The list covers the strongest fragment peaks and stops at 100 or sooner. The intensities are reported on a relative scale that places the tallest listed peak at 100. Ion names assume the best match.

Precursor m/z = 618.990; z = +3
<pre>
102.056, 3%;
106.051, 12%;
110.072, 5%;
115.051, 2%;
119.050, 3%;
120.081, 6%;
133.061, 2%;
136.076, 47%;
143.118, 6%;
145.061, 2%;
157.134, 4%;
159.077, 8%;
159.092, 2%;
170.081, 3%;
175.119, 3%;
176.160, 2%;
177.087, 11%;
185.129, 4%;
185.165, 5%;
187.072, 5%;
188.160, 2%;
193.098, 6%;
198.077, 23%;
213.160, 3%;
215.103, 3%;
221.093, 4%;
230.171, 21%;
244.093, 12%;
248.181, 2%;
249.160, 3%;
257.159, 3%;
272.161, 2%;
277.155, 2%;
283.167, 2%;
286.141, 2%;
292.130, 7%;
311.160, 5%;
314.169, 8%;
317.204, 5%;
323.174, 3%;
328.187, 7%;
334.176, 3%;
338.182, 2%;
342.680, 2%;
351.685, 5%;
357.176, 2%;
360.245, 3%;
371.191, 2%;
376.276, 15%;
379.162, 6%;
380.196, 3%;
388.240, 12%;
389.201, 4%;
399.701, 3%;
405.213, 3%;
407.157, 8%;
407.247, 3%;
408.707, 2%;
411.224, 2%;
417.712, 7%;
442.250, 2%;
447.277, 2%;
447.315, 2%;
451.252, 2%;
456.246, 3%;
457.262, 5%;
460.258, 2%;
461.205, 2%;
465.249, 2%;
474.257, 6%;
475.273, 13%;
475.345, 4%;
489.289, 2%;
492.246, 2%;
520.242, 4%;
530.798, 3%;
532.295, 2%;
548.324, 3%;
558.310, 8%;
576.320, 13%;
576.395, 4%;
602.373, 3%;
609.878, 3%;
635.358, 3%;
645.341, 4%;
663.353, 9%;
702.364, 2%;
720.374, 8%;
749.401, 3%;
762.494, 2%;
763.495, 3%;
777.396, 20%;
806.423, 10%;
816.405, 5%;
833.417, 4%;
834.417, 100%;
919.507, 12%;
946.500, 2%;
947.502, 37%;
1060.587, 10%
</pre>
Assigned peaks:
y1 +S: 106.051
y2 +A: 177.087
b1 +[TMT6plex]-S: 317.204
b2 +A: 388.240
b3 +S: 475.273
b4 +T: 576.320
b5 +S: 663.353
b6 +G: 720.374
b7 +G: 777.396
b8 +G: 834.417
b9 +I: 947.502
b10 +L: 1060.587
y2-H2O: 159.077
y3-H2O: 272.161
y5-H2O: 492.246
b3-H2O: 457.262
b4-H2O: 558.310
b5-H2O: 645.341
b6-H2O: 702.364
b8-H2O: 816.405
a2: 360.245
a3: 447.277
a4: 548.324
a5: 635.358
a7: 749.401
a8: 806.423
a9: 919.507
int(GG): 115.051
int(SG): 145.061
int(LA-CO): 157.134
int(LA): 185.129
int(LV-CO): 185.165
int(DA): 187.072
int(GY-CO): 193.098
int(LV): 213.160
int(VD): 215.103
int(GY): 221.093
int(DAG): 244.093
int(YL-CO): 249.160
int(YL): 277.155
int(VDA): 286.141
int(AGY): 292.130
int(LVD): 328.187
int(GYL): 334.176
int(AGYL): 405.213
int(DAGY): 407.157
imm(Y): 136.076
tag ion: 230.171
Interpretation: [TMT6plex]-SASTSGGGILVDAGYLAS
P(correct): 90%
Theoretical neutral mass: 1853.9574 Da
Backbone bonds with an ion: 12 of 17
Protein: Carbonyl reductase [NADPH] 2 (Cbr2, P08074)
Location: 227-244
Taxon: Mus musculus
Observed mass: 1853.948 Da
Order not fixed by the main ion series: V11-L16

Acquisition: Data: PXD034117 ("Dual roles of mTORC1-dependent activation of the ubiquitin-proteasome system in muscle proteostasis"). Organism: Mus musculus. Sample details: material: skeletal muscle. Protein digestion was performed with trypsin. Instrument: Q Exactive HF.